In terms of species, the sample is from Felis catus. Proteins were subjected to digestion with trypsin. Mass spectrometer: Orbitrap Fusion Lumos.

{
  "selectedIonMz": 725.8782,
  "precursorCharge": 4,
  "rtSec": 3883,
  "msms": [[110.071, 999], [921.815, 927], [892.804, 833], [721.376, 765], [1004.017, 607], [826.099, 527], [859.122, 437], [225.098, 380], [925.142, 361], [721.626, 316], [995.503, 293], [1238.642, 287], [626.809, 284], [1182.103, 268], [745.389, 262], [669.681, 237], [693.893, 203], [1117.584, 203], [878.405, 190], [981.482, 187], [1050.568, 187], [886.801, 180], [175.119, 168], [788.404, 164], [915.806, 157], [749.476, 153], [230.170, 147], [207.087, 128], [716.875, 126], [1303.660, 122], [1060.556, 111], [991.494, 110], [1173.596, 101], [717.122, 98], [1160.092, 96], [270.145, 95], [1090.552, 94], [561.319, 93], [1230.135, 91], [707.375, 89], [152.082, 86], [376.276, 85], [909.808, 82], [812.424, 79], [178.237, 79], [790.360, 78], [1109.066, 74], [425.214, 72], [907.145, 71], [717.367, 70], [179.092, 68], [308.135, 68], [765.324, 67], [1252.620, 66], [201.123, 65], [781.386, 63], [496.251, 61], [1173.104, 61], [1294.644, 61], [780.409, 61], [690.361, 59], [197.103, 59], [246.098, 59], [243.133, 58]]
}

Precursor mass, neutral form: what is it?
2899.484 Da, where the mass equals 4 times (m/z − 1.00728).

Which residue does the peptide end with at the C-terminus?
Arginine, i.e. R.

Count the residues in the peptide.
22 residues long.

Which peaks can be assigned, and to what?
175.119 y1 +R, 561.319 y4 +LLC[Carbamidomethyl], 690.361 y5 +E, 981.482 y7 +QY, 1252.620 y9 +RD, 626.809 y9^2+, 1004.017 y14^2+, 669.681 y14^3+, 1060.556 y15^2+ +L, 707.375 y15^3+, 1117.584 y16^2+ +N, 745.389 y16^3+, 1182.103 y17^2+ +E, 788.404 y17^3+, 1238.642 y18^2+ +L, 826.099 y18^3+, 859.122 y19^3+ +V, 892.804 y20^3+ +T, 921.815 y21^3+ +S, 225.098 b2 +HS, 425.214 b4 +TV, 781.386 b7 +LEN, 995.503 y14-NH3^2+, 1109.066 y16-NH3^2+, 1173.104 y17-H2O^2+, 1173.596 y17-NH3^2+, 1230.135 y18-NH3^2+, 207.087 b2-H2O, 308.135 b3-H2O, 197.103 a2, 721.376 precursor-H2O^4+, 721.626 precursor-NH3^4+, 201.123 internal-TV, 243.133 internal-LE, 110.071 immonium H, 230.170 tag ion

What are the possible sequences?
HSTVLENLPNK[TMT6plex]ADRDQYELLC[Carbamidomethyl]R
Match confidence: confident, 99%

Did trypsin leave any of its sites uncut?
Number missed: 2, directly after K11 and R14.